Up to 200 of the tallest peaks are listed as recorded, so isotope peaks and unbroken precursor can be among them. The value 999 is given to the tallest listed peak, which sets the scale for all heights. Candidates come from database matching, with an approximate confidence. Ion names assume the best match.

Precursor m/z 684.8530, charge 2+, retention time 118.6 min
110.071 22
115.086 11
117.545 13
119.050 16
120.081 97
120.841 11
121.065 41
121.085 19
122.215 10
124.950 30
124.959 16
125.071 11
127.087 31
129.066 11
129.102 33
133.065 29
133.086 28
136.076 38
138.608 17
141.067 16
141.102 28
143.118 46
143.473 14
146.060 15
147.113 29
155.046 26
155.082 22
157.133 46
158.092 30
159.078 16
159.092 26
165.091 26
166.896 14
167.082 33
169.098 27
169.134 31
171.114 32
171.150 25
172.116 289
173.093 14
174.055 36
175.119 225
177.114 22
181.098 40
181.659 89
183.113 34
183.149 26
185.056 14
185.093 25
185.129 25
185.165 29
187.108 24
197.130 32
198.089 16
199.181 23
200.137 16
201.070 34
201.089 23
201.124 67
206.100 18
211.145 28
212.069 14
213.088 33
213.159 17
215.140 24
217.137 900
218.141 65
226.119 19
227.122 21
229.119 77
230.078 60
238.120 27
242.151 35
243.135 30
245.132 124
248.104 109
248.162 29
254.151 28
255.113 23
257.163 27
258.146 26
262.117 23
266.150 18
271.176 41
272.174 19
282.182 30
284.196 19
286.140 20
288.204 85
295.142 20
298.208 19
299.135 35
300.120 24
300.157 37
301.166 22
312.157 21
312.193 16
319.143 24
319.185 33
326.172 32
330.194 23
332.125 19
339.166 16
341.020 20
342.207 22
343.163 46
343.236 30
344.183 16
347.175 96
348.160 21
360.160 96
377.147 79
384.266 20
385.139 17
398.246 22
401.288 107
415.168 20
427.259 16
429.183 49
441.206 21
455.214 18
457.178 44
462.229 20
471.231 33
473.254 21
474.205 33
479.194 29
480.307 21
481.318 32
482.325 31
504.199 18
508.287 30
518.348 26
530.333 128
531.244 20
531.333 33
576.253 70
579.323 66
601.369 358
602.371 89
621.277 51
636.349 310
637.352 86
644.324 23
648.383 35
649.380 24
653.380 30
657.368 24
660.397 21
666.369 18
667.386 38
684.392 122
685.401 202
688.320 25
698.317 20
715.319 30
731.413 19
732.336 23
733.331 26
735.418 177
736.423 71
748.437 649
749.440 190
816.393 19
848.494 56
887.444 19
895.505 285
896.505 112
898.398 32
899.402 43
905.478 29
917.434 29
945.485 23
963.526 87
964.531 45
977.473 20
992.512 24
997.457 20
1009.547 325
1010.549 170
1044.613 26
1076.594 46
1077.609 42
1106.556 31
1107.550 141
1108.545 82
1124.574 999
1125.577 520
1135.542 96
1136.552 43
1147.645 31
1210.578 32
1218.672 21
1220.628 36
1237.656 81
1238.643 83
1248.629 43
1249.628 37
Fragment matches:
ion	m/z
Imm-F	120.08
Imm-F+i	121.09
y1-NH3	158.09
internal AE-CO	173.09
y1	175.12
internal AE	201.09
internal ID-CO	201.12
internal EI-CO	215.14
a2	217.14
a2+i	218.14
b2-H2O	227.12
internal ID	229.12
internal DN	230.08
internal EI	243.14
b2	245.13
internal NF	262.12
y2-NH3	271.18
y2	288.20
internal IDN	343.16
b3	360.16
internal DNF	377.15
y3-NH3	384.27
y3	401.29
internal AEIL	427.26
b4-NH3	457.18
b4	474.21
y4	530.33
y4+i	531.33
y5	601.37
y5+i	602.37
b5	621.28
y6-NH3	731.41
y6	748.44
y6+i	749.44
y7	895.51
y7+i	896.51
y8-NH3	992.51
y8	1009.55
y8+i	1010.55
y9-H2O	1106.56
y9-NH3	1107.55
y9-NH3+i	1108.55
y9	1124.57
y9+i	1125.58
y10-NH3	1220.63
y10	1237.66
Best match: MIDNFFAEILR
Certainty: firm
Modifications: none
Molecular formula: C63H97N15O17S
Share of listed intensity explained: 55%
Bonds covered: 10 of 10
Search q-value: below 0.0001
Protein match: Uncharacterized PPE family protein PPE20 (PPE20, P9WI23)
Taxon: Mycobacterium tuberculosis
Residues the ladder does not order: none

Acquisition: In terms of species, the sample is from Mycobacterium tuberculosis H37Rv. Peptides were generated by digestion with trypsin. Instrument for these spectra: Orbitrap Eclipse.